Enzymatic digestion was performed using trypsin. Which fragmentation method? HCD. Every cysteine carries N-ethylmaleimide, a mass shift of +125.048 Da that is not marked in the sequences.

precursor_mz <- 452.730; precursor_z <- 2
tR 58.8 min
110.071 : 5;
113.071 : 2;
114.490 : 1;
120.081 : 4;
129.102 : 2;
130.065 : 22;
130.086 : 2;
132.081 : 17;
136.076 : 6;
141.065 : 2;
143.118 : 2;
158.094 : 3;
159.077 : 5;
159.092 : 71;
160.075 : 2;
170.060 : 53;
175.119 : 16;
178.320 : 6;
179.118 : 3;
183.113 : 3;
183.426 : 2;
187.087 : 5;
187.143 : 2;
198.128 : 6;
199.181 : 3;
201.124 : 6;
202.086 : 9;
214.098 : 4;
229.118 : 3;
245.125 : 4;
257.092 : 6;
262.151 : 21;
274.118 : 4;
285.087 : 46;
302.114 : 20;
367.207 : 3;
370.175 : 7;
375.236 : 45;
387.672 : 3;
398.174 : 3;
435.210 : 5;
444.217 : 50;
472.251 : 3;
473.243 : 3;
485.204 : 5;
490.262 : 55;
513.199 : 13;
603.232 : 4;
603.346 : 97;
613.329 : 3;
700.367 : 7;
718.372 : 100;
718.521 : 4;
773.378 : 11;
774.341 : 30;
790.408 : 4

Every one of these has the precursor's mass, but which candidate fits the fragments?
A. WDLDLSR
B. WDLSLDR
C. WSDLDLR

Answer: A (WDLDLSR). b and y ions matched to peaks: 7 for A, 5 for B and 3 for C.

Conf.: 0.99
Peak identities: 175.12 = y1 | 262.15 = y2 | 375.24 = y3 | 490.26 = y4 | 603.35 = y5 | 718.37 = y6 | 302.11 = b2 | 158.09 = y1-NH3 | 245.13 = y2-NH3 | 472.25 = y4-H2O | 700.37 = y6-H2O | 274.12 = a2 | 444.22 = precursor-NH3²⁺ | 183.11 = int LS-H2O | 201.12 = int LS | 229.12 = int DL | 159.09 = immonium W